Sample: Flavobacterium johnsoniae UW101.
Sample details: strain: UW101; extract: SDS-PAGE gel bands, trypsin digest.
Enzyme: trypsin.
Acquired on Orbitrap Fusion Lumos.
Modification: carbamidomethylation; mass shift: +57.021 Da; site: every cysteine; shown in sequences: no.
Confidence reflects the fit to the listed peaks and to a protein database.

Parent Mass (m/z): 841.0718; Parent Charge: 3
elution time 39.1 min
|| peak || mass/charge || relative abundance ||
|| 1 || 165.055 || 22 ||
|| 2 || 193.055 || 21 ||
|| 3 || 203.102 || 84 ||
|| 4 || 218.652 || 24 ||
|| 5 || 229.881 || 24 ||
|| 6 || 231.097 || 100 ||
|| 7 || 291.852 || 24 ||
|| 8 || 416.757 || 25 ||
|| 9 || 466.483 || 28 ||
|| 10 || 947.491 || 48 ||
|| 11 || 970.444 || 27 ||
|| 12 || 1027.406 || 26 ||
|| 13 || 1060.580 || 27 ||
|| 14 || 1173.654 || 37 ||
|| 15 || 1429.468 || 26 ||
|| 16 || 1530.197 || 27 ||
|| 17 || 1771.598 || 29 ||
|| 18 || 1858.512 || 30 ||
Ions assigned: {"y8": 947.491, "y9": 1060.580, "y10": 1173.654, "b2": 231.097, "a2": 203.102}
Top candidate: TEFDSPDVDNEVLIDASKHYVK [tentative, 60%]